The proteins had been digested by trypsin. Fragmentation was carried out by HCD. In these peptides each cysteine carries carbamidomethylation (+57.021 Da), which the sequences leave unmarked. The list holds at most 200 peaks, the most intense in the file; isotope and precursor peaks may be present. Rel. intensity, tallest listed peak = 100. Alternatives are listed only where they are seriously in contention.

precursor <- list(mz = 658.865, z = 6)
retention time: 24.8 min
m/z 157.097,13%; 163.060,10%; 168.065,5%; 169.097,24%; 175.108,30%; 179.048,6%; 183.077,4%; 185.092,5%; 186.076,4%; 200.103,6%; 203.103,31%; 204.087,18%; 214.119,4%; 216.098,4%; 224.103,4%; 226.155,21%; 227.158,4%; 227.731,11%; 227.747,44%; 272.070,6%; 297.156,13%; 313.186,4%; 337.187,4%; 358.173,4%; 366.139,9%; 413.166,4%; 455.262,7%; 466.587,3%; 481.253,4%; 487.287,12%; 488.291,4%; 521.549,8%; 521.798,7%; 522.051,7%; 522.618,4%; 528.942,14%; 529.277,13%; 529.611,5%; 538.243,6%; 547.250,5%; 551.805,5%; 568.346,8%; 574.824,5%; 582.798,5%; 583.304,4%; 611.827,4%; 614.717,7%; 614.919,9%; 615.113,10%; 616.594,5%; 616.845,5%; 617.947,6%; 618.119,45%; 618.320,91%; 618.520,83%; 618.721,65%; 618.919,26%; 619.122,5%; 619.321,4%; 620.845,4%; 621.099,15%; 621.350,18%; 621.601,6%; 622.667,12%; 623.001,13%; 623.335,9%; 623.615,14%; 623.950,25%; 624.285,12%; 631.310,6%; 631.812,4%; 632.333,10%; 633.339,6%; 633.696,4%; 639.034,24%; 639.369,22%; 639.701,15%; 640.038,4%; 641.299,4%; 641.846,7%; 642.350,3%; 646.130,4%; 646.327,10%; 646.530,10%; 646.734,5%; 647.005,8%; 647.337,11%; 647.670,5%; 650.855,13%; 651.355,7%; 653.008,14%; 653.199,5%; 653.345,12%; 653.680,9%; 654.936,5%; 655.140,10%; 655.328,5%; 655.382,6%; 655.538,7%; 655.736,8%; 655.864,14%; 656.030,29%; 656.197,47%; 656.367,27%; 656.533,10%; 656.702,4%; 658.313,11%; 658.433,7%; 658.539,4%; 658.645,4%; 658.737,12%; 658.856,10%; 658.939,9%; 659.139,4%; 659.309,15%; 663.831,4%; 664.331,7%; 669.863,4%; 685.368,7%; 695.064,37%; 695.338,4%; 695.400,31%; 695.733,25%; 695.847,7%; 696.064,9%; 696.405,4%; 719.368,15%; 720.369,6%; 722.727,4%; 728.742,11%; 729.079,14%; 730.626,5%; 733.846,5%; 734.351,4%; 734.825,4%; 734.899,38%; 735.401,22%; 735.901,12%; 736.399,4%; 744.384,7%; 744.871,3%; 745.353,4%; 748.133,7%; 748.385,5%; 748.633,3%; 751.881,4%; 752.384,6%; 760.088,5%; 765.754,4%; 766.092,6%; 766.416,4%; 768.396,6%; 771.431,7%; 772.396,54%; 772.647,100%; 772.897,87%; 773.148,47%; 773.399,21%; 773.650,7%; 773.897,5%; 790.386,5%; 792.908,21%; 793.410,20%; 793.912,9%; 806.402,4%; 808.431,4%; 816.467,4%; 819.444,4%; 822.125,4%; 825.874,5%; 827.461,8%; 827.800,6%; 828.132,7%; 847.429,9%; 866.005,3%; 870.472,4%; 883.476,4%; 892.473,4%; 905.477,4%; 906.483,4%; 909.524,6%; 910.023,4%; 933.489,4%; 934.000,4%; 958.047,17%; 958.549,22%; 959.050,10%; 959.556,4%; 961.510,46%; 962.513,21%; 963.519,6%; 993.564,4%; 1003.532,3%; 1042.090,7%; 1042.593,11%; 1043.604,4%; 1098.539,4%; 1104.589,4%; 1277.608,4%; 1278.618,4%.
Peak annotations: 487.287 = y5, 816.467 = y15^2, 866.005 = y16^2, 909.524 = y17^2, 958.047 = y18^2, 639.034 = y18^3, 993.564 = y19^2, 1042.090 = y20^2, 695.064 = y20^3, 728.742 = y21^3, 771.431 = y22^3, 827.461 = y24^3, 642.350 = y38^6, 551.805 = b11^2, 650.855 = b13^2, 734.899 = b15^2, 933.489 = b19^2, 621.350 = b6-H2O, 641.846 = b13-H2O^2, 655.864 = precursor-H2O^6, 656.030 = precursor-NH3^6, 488.291 = y5 M+1, 639.369 = y18^3 M+1, 639.701 = y18^3 M+2, 640.038 = y18^3 M+3, 651.355 = b13^2 M+1, 656.197 = precursor-NH3^6 M+1, 656.367 = precursor-NH3^6 M+2, 656.533 = precursor-NH3^6 M+3, 695.400 = y20^3 M+1, 695.733 = y20^3 M+2, 696.064 = y20^3 M+3, 729.079 = y21^3 M+1, 735.401 = b15^2 M+1, 735.901 = b15^2 M+2, 736.399 = b15^2 M+3, 827.800 = y24^3 M+1, 828.132 = y24^3 M+2, 910.023 = y17^2 M+1, 958.549 = y18^2 M+1, 959.050 = y18^2 M+2, 959.556 = y18^2 M+3, 1042.593 = y20^2 M+1
Plausible peptides: {"VPSQARPPTPAPTPAPAQTPAPSVSTRPQKPPRPAPTAK": "low, 60%", "other": "low, 40%"}